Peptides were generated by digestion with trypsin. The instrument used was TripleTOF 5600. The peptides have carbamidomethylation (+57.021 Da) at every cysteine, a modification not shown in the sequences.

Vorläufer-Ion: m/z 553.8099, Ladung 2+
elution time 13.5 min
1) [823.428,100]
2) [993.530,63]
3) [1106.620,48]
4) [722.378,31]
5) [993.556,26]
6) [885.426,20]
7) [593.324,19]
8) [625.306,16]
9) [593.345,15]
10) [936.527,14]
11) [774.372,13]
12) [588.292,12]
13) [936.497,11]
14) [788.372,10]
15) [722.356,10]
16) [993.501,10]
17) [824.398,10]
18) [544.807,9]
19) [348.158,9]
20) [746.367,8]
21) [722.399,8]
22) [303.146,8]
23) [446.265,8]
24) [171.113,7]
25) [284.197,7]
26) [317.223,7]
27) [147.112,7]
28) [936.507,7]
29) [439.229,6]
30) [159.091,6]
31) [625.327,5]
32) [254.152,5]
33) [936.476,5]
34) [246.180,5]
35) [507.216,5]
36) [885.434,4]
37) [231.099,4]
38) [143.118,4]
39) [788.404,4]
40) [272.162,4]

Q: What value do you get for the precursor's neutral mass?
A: Neutral mass = 2 × (m/z − 1.00728) = 1105.605 Da.

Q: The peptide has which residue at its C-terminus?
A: The residue is lysine (K).

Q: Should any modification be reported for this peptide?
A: No, none.

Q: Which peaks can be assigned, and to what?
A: 147.112: y1 +K; 246.180: y2 +V; 317.223: y3 +A; 446.265: y4 +E; 593.324: y5 +F; 722.378: y6 +E; 823.428: y7 +T; 936.507: y8 +L; 993.530: y9 +G; 171.113: b2 +LG; 284.197: b3 +L; 143.118: a2; 544.807: p-H2O²⁺; 1106.620: p; 231.099: int TE; 254.152: int GLT-H2O; 272.162: int GLT; 348.158: int FEA

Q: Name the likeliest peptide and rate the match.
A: {"LGLTEFEAVK": 0.99}

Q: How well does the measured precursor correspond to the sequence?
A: The error is +3.0 ppm relative to the theoretical m/z of 553.8082.

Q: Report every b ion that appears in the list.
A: b2 and b3.

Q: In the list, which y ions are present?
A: y1, y2, y3, y4, y5, y6, y7, y8 and y9.

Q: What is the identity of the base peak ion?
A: Assignment for m/z 823.428: y7, i.e. the last 7 residues (TEFEAVK), charge 1+.